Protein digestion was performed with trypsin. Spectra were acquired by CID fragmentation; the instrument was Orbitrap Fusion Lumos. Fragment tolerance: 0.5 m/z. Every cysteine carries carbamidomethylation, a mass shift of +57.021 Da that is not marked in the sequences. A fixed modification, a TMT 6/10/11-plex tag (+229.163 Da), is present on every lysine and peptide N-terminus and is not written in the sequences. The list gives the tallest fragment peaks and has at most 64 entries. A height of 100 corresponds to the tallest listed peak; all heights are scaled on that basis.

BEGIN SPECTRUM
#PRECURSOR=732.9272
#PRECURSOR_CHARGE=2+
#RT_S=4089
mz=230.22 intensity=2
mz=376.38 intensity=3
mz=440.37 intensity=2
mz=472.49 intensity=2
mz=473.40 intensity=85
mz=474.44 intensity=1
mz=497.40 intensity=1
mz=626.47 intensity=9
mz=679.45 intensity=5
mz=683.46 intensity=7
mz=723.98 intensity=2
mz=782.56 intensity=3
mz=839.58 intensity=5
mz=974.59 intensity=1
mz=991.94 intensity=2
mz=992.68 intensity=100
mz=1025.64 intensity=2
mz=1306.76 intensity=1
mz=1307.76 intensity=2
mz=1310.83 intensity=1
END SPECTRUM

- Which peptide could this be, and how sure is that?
    PLGEGPPDPK, confident, 99%

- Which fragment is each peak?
  376.38  y1 +K
473.40  y2 +P
782.56  y5 +PPD
839.58  y6 +G
1025.64  y8 +GE
440.37  b2 +PL
497.40  b3 +G
626.47  b4 +E
683.46  b5 +G
992.68  b8 +PPD
974.59  b8-H2O
474.44  y2 isotope

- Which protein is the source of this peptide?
  Brefeldin A-inhibited guanine nucleotide-exchange protein 2 (ARFGEF2, Q9Y6D5), residues 388 to 397.

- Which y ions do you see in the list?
  y1, y2, y5, y6 and y8.

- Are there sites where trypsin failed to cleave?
  Missed cleavages: none.

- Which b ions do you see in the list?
  b2, b3, b4, b5 and b8.